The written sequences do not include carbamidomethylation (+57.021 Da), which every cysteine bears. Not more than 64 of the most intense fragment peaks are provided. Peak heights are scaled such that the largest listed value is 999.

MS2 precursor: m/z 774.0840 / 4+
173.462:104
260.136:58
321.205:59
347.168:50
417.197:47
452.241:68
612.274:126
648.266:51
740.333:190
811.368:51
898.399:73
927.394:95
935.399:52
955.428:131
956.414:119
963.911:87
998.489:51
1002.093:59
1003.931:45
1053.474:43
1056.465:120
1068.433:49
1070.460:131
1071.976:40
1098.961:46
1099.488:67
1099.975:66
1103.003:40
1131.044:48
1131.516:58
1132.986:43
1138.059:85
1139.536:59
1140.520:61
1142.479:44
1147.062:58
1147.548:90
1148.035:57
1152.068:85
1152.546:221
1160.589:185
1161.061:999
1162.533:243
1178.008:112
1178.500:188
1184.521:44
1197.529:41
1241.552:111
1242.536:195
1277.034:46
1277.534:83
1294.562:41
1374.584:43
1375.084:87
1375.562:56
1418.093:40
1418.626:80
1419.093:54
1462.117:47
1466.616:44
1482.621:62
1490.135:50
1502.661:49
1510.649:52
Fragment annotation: 1162.533: y10, 260.136: z2, 347.168: z3, 927.394: z16++, 1070.460: z19++, 1098.961: z20++, 1142.479: z21++, 1178.008: z22++, 321.205: c2, 452.241: c3, 612.274: c4, 740.333: c5, 811.368: c6, 898.399: c7, 955.428: c8, 1056.465: c9, 1184.521: c10, 1241.552: c11, 1294.562: c23++, 1374.584: c24++, 1418.093: c25++, 1482.621: c26++, 1178.500: z22++ iso1, 1375.084: c24++ iso1
ID: FRMCQASGTQGYPCEGTGEEVKPCSEK
Match confidence: 0.99
Runners-up: none in contention
PTMs: only the fixed ones
Formula: C126H197N37O46S4
Calculated mass: 3092.3096 Da
Precursor mass error: -0.9 ppm
Bond coverage: 14 of 26
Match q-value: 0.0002
Neutral mass: 3092.307 Da

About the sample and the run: Derived from Mus musculus. Conditions of this sample: run type: fraction series; strain: C57BL/6; material: hippocampus; extract: synaptosome fraction; treatment: DSSO cross-linking; fraction: SCX fraction 18. The digestion used trypsin. For these measurements the instrument was LTQ Orbitrap Elite and fragmentation was done by ETD.